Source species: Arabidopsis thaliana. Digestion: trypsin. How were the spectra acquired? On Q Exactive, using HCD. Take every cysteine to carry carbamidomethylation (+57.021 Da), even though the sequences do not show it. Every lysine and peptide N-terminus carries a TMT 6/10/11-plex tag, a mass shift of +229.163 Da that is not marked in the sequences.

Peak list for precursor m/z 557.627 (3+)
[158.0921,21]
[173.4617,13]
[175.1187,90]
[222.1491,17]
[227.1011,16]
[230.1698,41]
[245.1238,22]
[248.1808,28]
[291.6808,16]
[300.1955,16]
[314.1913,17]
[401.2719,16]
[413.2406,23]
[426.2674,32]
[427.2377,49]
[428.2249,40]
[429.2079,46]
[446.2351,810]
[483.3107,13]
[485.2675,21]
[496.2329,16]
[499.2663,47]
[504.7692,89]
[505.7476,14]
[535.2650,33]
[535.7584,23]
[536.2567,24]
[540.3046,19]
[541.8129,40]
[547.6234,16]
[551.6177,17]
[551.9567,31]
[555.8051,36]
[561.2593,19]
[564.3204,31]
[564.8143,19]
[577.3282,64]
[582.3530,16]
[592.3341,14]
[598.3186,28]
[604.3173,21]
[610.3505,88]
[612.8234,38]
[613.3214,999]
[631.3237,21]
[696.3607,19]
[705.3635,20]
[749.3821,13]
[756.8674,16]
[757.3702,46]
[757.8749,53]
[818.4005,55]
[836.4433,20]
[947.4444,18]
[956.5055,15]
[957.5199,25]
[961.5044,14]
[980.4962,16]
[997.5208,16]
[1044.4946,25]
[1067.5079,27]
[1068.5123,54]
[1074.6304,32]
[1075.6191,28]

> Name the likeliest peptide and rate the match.
GRPSPEGSLDPSSR (prob. 0.99)

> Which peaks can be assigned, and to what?
y1	175.1187
y4	446.2351
y5	561.2593
y8	818.4005
y9	947.4444
y10	1044.4946
b2^2+	222.1491
b4^2+	314.1913
b6^2+	427.2377
b8	997.5208
b8^2+	499.2663
b9^2+	555.8051
b10^2+	613.3214
b12^2+	705.3635
y1-NH3	158.0921
y2-NH3	245.1238
y4-H2O	428.2249
y4-NH3	429.2079
b2-NH3	426.2674
b4-NH3	610.3505
b6-NH3	836.4433
b8-NH3	980.4962
b10-H2O^2+	604.3173
b12-H2O^2+	696.3607
p-H2O^3+	551.6177
p-NH3^3+	551.9567
PE internal	227.1011
whole tag	230.1698

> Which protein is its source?
Pollen Ole e 1 allergen and extensin family protein (Q8LEU2), residues 25 to 38; it is shared, with other genes numbering 3.

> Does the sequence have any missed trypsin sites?
The peptide contains none.

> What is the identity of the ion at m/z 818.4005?
m/z 818.4005 is assigned as y8, that is, the last 8 residues (GSLDPSSR), charge 1+.